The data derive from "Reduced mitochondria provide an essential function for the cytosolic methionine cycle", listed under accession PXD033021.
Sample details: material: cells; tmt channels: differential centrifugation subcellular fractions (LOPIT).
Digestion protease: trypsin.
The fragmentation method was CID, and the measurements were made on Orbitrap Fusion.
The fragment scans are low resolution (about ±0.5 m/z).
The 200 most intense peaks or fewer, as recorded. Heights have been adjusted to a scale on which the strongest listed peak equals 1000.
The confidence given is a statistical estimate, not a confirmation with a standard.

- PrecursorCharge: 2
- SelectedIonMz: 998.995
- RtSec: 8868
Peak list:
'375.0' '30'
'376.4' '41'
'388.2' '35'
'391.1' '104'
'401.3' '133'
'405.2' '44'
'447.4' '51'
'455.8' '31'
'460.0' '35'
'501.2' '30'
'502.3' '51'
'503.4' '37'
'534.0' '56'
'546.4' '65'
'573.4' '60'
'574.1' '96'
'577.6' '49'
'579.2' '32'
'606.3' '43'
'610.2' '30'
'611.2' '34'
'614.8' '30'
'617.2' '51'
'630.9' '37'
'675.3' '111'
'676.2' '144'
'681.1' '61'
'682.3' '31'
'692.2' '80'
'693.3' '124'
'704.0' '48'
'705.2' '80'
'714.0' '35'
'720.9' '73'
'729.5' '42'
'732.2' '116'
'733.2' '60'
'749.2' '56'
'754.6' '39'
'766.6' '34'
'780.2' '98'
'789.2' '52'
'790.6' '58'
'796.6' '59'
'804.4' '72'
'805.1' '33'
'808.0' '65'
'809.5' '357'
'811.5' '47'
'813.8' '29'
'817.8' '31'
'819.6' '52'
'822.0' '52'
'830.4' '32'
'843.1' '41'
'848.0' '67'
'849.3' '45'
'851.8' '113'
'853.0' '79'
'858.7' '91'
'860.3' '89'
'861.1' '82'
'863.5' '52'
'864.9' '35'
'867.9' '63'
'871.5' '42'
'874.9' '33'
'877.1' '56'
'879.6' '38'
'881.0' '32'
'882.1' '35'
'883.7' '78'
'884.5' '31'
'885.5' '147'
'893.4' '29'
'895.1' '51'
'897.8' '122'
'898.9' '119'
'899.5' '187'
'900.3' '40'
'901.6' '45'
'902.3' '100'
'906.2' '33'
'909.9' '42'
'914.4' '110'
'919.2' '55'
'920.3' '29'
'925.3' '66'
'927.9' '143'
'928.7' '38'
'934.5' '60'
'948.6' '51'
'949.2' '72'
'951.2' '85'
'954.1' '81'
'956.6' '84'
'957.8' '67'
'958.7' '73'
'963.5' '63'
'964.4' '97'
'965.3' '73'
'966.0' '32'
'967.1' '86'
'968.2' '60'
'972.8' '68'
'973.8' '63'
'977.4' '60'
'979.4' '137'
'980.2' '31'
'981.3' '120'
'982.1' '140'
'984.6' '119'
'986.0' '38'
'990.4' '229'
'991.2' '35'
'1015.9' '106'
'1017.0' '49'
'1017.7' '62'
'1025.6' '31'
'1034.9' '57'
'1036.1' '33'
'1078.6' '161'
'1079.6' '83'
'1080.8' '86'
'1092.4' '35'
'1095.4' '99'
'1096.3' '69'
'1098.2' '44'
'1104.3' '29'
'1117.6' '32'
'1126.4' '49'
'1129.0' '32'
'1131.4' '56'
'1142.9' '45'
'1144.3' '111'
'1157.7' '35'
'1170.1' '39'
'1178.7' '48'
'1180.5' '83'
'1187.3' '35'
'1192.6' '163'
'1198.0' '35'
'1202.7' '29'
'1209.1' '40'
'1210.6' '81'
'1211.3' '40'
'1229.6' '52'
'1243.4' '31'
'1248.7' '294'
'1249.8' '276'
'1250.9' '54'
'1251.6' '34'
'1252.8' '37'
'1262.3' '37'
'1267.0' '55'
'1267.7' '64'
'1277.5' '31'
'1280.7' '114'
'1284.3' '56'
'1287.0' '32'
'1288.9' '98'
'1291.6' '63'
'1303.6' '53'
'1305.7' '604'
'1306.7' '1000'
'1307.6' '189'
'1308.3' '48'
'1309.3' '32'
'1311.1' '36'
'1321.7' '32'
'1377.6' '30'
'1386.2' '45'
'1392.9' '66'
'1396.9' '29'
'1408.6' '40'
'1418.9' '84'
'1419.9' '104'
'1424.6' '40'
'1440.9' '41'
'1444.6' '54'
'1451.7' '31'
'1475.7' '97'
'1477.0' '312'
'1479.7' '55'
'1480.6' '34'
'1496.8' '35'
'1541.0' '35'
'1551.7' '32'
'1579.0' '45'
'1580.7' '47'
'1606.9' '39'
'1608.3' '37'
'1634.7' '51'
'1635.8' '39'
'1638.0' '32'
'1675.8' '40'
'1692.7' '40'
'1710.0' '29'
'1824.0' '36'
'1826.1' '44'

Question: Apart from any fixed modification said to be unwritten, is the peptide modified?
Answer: The answer is no.

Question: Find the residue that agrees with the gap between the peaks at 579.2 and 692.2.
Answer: The two peaks differ by 113.0; this matches leucine or isoleucine (L/I), residue mass 113.1.

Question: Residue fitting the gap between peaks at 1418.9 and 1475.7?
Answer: The spacing of 56.8 matches glycine (G), whose residue mass is 57.0.

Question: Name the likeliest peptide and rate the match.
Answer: FENMGIGGLDNEFATILR (99%)

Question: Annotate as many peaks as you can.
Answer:
391.1	b(3)
401.3	y(3)
502.3	y(4)
573.4	y(5)
579.2	b(5)
675.3	b(6)-17
692.2	b(6)
732.2	b(7)-17
733.2	b(7)-17 M+1
963.5	y(8)
1078.6	y(9)
1079.6	y(9) M+1
1248.7	y(11)
1249.8	y(11) M+1
1277.5	b(12)
1305.7	y(12)
1418.9	y(13)
1424.6	b(13)
1475.7	y(14)
1606.9	y(15)

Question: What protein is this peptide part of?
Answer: Vesicle-fusing ATPase (PAPYR_9960, A0ABQ8UCR1), residues 660 to 677.